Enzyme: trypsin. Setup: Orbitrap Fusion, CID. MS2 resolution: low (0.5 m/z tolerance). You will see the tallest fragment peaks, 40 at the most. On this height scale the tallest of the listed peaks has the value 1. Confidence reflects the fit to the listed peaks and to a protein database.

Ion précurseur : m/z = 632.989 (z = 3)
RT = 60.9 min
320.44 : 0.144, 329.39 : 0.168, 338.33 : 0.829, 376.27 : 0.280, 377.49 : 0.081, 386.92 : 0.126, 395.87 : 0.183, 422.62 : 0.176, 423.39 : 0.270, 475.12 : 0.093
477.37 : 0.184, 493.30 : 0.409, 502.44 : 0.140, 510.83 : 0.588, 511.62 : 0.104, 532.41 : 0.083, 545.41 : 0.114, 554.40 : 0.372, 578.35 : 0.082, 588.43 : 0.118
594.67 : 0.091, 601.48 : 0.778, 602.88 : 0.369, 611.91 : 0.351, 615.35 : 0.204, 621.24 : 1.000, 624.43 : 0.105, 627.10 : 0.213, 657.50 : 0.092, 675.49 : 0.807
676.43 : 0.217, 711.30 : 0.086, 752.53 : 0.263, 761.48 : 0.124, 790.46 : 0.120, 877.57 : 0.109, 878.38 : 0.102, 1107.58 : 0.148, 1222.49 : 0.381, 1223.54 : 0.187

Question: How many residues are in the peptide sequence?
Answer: 15 residues long.

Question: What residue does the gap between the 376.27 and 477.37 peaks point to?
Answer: A difference of 101.10 is observed; it matches threonine (T), residue mass 101.05.

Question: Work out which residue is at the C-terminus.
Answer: Residue: lysine (K).

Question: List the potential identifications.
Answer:
  (+229.16)-GASSSTNDASDPTTK(+229.16) | almost certain, 99%

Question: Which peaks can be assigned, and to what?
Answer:
338.33 → y4^2+
675.49 → y4
510.83 → b9^2+
1222.49 → b11
554.40 → b10^2+
602.88 → b11-H2O^2+
611.91 → b11^2+
376.27 → y1
752.53 → b14-H2O^2+
676.43 → y4 iso1
627.10 → prec-H2O^3+
1223.54 → b11 iso1
477.37 → y2
395.87 → y5^2+
1107.58 → b10
761.48 → b14^2+ or y13-H2O^2+
790.46 → y5
545.41 → b10-H2O^2+
877.57 → y6
475.12 → y7^2+ or b8^2+
657.50 → y4-H2O
711.30 → b13^2+
532.41 → b4 or y8^2+
578.35 → y3

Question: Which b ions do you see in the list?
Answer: b9, b10, b11 and b13.

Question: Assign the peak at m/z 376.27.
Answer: m/z 376.27 represents y1, namely the last residue (K), charge 1+.

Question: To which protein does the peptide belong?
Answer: Carboxypeptidase D (CPD, O75976), residues 886 to 900.